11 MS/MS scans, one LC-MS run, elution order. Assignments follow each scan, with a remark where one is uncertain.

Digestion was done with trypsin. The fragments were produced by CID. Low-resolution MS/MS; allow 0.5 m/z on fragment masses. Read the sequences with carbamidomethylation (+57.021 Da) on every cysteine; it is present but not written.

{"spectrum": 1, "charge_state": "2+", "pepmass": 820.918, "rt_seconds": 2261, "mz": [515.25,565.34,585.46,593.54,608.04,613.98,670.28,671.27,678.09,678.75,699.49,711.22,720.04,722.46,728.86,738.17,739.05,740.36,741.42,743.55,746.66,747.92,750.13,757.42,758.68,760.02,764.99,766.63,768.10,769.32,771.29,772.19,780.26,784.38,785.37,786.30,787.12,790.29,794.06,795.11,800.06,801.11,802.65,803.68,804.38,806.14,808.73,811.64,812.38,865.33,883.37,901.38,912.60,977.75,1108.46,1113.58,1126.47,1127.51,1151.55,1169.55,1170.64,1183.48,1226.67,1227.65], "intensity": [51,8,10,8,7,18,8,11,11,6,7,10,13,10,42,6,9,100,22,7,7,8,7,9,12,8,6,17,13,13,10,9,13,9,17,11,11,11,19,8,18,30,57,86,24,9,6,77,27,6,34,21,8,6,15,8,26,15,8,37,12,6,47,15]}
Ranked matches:
#1 IATEGPCTAPQPSALK [90%]
Assignments: y7+ at 740.36, p-H2O++ at 811.64, y5+ at 515.25, y12+ at 1226.67, y14++ at 728.86, y11+ at 1169.55, b9-H2O+ at 883.37, b11+ at 1126.47, y7+ iso1 at 741.42, b9+ at 901.38, y12++ at 613.98, y12+ iso1 at 1227.65, b11+ iso1 at 1127.51, b11-H2O+ at 1108.46, y11+ iso1 at 1170.64, y11++ at 585.46, b7-H2O+ at 711.22, y11-H2O+ at 1151.55, y9+ at 912.60

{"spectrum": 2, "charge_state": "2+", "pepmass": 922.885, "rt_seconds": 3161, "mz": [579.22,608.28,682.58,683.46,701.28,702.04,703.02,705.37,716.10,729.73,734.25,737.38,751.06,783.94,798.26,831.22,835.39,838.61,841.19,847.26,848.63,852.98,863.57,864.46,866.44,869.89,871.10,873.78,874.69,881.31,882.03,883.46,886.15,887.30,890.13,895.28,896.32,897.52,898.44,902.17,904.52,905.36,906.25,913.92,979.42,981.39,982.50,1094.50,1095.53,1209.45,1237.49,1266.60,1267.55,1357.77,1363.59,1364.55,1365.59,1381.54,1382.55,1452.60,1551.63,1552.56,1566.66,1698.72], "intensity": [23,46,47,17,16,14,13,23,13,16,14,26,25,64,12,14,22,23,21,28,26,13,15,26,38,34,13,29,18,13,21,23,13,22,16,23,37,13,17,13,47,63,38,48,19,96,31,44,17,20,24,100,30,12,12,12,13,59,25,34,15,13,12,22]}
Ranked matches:
#1 FMNADGDIDEEGQEFK [99%]
Assignments: y11+ at 1266.60, y8+ at 981.39, y14++ at 783.94, y12+ at 1381.54, p-H2O++ at 913.92, y5+ at 608.28, y9+ at 1094.50, y7+ at 866.44, y13+ at 1452.60, y8+ iso1 at 982.50, y11+ iso1 at 1267.55, b8-NH3+ at 847.26, b8+ at 864.46, y6+ at 737.38, y12+ iso1 at 1382.55, b11+ at 1237.49, b5+ at 579.22, b15+ at 1698.72, y10+ at 1209.45, b9+ at 979.42, y9+ iso1 at 1095.53, b14+ at 1551.63, b7-NH3+ at 734.25, b14+ iso1 at 1552.56, y12-NH3+ iso1 at 1365.59, y12-NH3+ at 1364.55, y12-H2O+ at 1363.59, y14+ at 1566.66

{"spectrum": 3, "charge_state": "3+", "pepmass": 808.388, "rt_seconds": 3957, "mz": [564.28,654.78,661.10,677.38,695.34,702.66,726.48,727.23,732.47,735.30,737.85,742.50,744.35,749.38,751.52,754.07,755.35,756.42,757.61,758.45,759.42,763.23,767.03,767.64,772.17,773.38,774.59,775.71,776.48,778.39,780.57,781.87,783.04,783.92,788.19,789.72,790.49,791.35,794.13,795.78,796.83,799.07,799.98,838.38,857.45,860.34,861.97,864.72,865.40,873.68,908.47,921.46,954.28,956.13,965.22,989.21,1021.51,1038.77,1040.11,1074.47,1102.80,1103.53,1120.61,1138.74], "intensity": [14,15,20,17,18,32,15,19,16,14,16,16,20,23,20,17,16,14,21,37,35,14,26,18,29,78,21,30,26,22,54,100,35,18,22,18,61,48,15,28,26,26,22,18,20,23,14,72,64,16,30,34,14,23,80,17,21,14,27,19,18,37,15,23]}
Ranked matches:
#1 FAYISLGRPDYFEDSDTVATR [99%]
Assignments: y17++ at 965.22, y15++ or y8+ at 864.72, b13++ at 780.57, y13++ at 758.45, y16++ at 921.46, b8+ at 908.47, y20++ at 1138.74, y7+ at 749.38, y18++ at 1021.51, b19++ at 1074.47, b6+ at 695.34, b6-H2O+ at 677.38, b10+ at 1120.61, b5-H2O+ at 564.28

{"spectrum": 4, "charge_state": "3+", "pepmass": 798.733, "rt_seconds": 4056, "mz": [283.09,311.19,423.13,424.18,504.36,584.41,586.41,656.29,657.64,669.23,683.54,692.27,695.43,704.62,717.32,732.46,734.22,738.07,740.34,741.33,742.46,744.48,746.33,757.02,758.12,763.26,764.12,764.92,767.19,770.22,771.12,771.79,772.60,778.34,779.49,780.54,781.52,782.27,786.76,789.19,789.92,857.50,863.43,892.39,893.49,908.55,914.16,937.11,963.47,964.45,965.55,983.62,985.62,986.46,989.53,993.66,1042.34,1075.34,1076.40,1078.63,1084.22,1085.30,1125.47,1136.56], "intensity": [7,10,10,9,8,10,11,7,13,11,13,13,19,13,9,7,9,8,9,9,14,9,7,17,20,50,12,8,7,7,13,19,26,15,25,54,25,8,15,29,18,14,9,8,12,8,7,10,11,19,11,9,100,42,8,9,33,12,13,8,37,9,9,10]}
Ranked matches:
#1 NLPATAQVAAQQGQYLATCFNK [90%]
Assignments: y20++ at 1084.22, b8-NH3+ at 778.34, y5+ at 669.23, b17++ at 863.43, y6+ at 740.34, y11-H2O++ at 656.29

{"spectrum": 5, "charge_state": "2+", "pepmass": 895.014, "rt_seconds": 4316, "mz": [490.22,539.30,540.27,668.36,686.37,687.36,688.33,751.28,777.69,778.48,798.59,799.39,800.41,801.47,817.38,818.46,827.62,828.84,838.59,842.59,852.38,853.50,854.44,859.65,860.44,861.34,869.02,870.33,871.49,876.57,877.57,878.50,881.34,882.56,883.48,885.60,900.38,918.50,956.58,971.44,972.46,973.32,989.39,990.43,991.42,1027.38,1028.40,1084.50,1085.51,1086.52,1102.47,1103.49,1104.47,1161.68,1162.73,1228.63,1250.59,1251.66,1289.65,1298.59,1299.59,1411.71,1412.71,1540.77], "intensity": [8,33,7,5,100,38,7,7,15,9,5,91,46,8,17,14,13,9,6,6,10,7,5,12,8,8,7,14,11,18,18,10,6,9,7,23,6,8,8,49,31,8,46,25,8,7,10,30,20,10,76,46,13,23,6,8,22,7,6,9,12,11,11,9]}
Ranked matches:
#1 ELTGVQPLVEALPPVAR [55%]
Assignments: y5+ at 539.30, y11+ at 1161.68, b12+ at 1250.59, y8+ at 852.38, y5+ iso1 at 540.27, b12+ iso1 at 1251.66, y11+ iso1 at 1162.73, b8+ at 838.59, y12+ at 1289.65

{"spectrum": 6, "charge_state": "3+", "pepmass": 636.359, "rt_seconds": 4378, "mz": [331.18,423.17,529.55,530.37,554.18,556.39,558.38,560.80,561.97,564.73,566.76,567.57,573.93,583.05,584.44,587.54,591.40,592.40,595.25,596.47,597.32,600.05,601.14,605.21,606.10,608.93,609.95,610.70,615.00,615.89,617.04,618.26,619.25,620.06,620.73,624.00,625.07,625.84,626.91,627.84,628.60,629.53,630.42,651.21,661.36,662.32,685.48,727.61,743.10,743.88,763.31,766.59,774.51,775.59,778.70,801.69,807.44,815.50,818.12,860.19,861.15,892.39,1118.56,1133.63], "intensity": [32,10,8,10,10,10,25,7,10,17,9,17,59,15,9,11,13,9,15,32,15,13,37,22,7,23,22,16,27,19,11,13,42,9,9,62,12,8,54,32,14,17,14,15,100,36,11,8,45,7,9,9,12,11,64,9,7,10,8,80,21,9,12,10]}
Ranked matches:
#1 STYADIKPGSIIPYLLR [99%]
Assignments: y5+ at 661.36, y15++ at 860.19, y14++ at 778.70, b12++ at 624.00, y15+++ at 573.93, y13++ at 743.10, y5+ iso1 at 662.32, y5++ at 331.18, b12-H2O++ at 615.00, b11++ at 567.57, b6+ at 651.21, y6+ at 774.51, y12++ at 685.48, b4+ at 423.17, b11+ at 1133.63

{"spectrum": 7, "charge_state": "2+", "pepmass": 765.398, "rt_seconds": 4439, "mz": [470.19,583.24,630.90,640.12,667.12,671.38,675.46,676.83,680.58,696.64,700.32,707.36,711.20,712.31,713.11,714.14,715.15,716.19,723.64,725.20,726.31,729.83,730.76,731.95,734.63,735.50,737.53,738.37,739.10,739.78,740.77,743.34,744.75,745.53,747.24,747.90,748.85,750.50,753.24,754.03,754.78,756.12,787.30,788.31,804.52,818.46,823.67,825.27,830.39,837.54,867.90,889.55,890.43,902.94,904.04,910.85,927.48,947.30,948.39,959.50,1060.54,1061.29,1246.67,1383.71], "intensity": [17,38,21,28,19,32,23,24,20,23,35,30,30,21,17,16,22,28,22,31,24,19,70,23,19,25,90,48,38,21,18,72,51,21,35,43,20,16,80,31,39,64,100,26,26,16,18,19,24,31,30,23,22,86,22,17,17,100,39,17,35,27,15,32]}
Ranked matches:
#1 GLIDALCSPDDLIK [99%]
Assignments: y7+ at 787.30, y8+ at 947.30, b7+ at 743.34, p-H2O++ at 756.12, y8+ iso1 at 948.39, b6+ at 583.24, y6+ at 700.32, y9+ at 1060.54, b13+ at 1383.71, y7+ iso1 at 788.31, b8+ at 830.39, y12++ at 680.58, b9+ at 927.48, b5+ at 470.19, y11+ at 1246.67

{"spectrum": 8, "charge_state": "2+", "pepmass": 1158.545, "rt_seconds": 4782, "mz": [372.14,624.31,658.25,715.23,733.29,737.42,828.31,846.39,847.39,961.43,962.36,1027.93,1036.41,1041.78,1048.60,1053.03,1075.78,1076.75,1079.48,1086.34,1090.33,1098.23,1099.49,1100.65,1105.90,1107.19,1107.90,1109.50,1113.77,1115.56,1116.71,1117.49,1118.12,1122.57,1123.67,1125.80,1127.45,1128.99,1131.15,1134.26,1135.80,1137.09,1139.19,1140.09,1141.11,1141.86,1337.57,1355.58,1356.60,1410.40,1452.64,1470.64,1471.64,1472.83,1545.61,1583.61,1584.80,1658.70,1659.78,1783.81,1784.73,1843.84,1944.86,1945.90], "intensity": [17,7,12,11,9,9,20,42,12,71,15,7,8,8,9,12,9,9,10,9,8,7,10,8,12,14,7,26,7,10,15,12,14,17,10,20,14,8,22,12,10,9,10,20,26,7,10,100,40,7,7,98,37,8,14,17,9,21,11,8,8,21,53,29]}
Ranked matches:
#1 VCCLSIIDPGDSDIINATPAGQ [90%]
Assignments: y14+ at 1355.58, y15+ at 1470.64, b8+ at 961.43, b18+ at 1944.86, b7+ at 846.39, y14+ iso1 at 1356.60, y15+ iso1 at 1471.64, b18+ iso1 at 1945.90, b15+ at 1658.70, b17+ at 1843.84, b7-H2O+ at 828.31, y16+ at 1583.61, y4+ at 372.14, b8+ iso1 at 962.36, b14+ at 1545.61, b7+ iso1 at 847.39, y7+ at 658.25, b15+ iso1 at 1659.78, b6-H2O+ at 715.23, b10+ at 1115.56, y14-H2O+ at 1337.57, b6+ at 733.29, y16+ iso1 at 1584.80, y18+ iso1 at 1784.73, y18+ at 1783.81, y15-H2O+ at 1452.64

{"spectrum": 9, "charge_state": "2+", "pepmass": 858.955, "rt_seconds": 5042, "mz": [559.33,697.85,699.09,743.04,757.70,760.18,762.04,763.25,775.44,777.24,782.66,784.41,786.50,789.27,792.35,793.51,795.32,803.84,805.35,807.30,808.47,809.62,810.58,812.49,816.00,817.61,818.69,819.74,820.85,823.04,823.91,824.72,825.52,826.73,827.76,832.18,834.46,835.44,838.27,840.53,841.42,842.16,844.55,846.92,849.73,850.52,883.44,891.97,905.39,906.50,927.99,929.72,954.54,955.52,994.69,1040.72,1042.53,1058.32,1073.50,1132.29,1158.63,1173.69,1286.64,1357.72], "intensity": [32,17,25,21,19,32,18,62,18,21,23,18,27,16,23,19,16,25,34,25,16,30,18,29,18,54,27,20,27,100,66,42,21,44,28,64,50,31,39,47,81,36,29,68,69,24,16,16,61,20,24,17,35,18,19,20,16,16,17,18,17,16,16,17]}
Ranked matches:
#1 DATLNALIAAGFGAAGQR [85%]
#2 DATLNALLAAGFGAAGQR [5%]
The I/L forms fit the peaks equally well.
Assignments under the best match: p-H2O++ at 849.73, y10+ at 905.39, y9+ at 834.46, b10+ at 954.54, y6+ at 559.33, y9+ iso1 at 835.44, b8+ at 812.49, y10+ iso1 at 906.50, b10+ iso1 at 955.52, a8+ at 784.41, b12+ at 1158.63, b15+ at 1357.72, b9+ at 883.44, b14+ at 1286.64

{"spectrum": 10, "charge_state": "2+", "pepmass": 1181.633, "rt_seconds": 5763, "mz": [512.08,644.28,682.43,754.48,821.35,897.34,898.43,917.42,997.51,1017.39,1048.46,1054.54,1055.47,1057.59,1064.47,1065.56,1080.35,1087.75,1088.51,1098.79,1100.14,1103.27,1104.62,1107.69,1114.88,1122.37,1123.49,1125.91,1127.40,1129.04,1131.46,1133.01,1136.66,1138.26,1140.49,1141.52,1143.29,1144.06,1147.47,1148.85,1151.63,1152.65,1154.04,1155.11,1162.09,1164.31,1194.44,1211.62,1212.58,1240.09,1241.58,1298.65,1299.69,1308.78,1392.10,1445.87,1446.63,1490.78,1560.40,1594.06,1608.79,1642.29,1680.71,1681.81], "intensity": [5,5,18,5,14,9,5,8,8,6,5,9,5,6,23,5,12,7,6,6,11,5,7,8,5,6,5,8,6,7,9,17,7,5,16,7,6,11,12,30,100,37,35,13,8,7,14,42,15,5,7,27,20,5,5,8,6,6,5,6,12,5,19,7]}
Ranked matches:
#1 NVVALADAYFFPPFQPSLLPR [90%]
Assignments: y10+ at 1151.63, b11+ at 1211.62, y10+ iso1 at 1152.65, y11+ at 1298.65, b10+ at 1064.47, y11+ iso1 at 1299.69, b15+ at 1680.71, y6+ at 682.43, b11+ iso1 at 1212.58, b11-NH3+ at 1194.44, y13+ at 1608.79, y9+ at 1054.54, y12+ at 1445.87, b9+ at 917.42, b15+ iso1 at 1681.81, b8+ at 754.48, y9+ iso1 at 1055.47, b10+ iso1 at 1065.56

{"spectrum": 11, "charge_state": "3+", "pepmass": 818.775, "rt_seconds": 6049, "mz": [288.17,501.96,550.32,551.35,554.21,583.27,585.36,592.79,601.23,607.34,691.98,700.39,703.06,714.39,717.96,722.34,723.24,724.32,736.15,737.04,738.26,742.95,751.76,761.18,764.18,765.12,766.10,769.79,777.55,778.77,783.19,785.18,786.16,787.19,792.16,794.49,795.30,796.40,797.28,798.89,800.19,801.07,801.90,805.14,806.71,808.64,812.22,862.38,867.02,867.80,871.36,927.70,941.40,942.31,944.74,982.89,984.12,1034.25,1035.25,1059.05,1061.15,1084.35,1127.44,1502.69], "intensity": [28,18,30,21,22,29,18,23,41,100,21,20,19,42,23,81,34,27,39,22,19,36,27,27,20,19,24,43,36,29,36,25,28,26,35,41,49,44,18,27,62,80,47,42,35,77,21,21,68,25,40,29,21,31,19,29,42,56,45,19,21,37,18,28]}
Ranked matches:
#1 ATSDLLLVQSDLYTLVDGYVIR [90%]
Assignments: y5+ at 607.34, y6+ at 722.34, b15-H2O++ at 808.64, b16++ at 867.02, b19++ at 1034.25, y17++ at 984.12, b7+ at 714.39, b6+ at 601.23, y15++ at 871.36, b20++ at 1084.35, y6+ iso1 at 723.24, y4+ at 550.32, y16++ at 927.70, b6-H2O+ at 583.27, y2+ at 288.17, b14-H2O++ at 751.76, b14++ at 761.18, y15-NH3++ or y15-H2O++ at 862.38, b9+ at 941.40